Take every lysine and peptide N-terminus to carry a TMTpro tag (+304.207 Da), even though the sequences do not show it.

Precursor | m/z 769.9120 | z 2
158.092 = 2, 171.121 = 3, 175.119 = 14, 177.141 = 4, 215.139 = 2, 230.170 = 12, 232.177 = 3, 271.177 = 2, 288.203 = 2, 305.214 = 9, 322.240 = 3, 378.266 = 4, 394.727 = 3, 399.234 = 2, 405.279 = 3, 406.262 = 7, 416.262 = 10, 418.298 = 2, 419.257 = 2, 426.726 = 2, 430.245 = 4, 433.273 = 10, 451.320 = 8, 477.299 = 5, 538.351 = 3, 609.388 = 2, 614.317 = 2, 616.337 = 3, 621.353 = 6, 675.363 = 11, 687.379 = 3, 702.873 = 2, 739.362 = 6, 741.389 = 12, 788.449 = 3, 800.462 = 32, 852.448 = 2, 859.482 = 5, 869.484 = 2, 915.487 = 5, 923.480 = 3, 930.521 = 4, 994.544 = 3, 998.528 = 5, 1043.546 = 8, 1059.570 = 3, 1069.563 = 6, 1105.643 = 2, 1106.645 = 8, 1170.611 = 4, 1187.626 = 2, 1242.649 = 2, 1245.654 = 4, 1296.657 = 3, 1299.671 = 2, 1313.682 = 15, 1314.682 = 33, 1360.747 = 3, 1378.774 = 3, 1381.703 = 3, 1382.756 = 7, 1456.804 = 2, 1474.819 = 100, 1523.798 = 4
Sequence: TAM[+15.9949]DLAAEQLR
How sure: 99%
PTMs: oxidation on M3; Molecular formula: C58[13C]7H112N16[15N]2O22S; Calculated monoisotopic mass: 1537.8095 Da; Mass error: -0.0 ppm; Intensity explained: 33%; Bond coverage: 9 of 10; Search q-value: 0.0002; Protein match: Myotubularin-related protein 13 (Sbf2, E9PXF8); Species: Mus musculus
Identified fragments:
- y1, 175.119
- y2, 288.203
- y3, 416.262
- y5, 616.337
- y6, 687.379
- y7, 800.462
- y8, 915.487
- b1, 406.262
- b2, 477.299
- b4, 739.362
- b5, 852.448
- b6, 923.480
- y1-NH3, 158.092
- y2-NH3, 271.177
- y3-NH3, 399.234
- y9-CH4SO, 998.528
- y10-CH4SO, 1069.563
- b4-CH4SO, 675.363
- b5-CH4SO, 788.449
- b6-CH4SO, 859.482
- b7-CH4SO, 930.521
- b8-CH4SO, 1059.570
- b9-CH4SO, 1187.626
- a1, 378.266
- whole tag, 305.214

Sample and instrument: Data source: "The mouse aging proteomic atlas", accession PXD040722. The sample under study is from Mus musculus. Sample details: strain: C57BL/6J; genotype: wild type; mixed in run: ages 6, 15, 24 and 30 months. Digestion of the proteins employed trypsin. Tandem mass spectra were obtained on Orbitrap Fusion Lumos.